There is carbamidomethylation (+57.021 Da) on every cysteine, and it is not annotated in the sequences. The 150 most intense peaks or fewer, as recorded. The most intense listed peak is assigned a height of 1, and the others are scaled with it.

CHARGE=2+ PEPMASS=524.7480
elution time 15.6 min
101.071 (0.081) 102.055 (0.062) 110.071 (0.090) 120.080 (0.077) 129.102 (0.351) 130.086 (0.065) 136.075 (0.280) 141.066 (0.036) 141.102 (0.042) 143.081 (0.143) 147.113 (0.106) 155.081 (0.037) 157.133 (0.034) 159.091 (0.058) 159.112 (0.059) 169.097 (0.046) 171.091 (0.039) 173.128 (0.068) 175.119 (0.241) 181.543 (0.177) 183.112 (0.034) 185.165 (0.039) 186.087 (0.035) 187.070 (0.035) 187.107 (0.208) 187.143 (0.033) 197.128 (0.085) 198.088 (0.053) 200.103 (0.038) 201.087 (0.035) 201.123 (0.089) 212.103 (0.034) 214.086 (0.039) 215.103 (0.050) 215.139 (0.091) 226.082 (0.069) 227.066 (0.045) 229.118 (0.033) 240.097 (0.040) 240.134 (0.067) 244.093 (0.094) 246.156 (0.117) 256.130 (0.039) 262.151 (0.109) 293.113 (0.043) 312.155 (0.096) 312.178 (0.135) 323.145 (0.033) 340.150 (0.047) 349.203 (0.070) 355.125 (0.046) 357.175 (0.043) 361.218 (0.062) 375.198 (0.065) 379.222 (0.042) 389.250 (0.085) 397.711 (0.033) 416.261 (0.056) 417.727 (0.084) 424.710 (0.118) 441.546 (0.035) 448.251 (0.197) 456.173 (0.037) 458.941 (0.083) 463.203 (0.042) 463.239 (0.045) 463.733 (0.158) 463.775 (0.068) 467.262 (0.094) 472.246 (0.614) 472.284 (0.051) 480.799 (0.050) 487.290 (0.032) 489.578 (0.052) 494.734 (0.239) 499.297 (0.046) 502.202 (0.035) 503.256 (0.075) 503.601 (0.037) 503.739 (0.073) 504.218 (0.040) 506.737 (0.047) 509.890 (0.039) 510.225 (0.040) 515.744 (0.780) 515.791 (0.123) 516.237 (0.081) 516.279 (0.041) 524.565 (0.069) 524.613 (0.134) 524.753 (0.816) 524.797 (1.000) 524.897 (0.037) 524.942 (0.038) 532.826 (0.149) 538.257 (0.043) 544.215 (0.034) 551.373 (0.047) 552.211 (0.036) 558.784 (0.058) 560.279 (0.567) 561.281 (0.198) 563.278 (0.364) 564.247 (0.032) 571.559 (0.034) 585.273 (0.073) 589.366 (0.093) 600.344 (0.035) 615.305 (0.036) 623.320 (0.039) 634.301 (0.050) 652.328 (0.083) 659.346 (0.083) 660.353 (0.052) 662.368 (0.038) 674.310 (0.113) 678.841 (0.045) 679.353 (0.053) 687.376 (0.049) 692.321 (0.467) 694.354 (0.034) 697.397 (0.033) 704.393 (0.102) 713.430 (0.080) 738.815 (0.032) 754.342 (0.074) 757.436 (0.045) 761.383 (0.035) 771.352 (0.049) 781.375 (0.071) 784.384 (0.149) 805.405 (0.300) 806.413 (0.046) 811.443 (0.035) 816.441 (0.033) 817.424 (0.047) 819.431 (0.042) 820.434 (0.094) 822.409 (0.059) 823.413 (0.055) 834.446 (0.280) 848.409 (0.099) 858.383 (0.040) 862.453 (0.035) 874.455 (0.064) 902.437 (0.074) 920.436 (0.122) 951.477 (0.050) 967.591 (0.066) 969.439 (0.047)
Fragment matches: 175.119: y1 +R, 262.151: y2 +S, 361.218: y3 +V, 448.251: y4 +S, 563.278: y5 +D, 692.321: y6 +E, 805.405: y7 +I, 920.436: y8 +D, 244.093: b2 +QD, 357.175: b3 +I, 674.310: y6-18, 226.082: b2-18, 227.066: b2-17, 340.150: b3-17, 101.071: a1, 515.744: p-18^2, 516.237: p-17^2, 102.055: immonium E, 806.413: y7 M+1
Peptide: QDIEDSVSR (prob. 0.99)
PTMs: none | Monoisotopic mass: 1047.4833 Da | Precursor error: -1.7 ppm | Matched intensity: 22% | Species: Homo sapiens | Precursor neutral mass: 1047.481 Da | Order not shown by the fragments: none

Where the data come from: Species sampled: Homo sapiens. Sample details: strain: JVM2; material: nuclear protein extract; genotype: BioID2-SOX11 fusion; treatment: doxycycline 0.1 ug/mL and biotin 50 uM; time: 24 h; extract: streptavidin pull-down of biotinylated proteins. Enzyme used for proteolysis: trypsin. Measured on Orbitrap Fusion Lumos (HCD).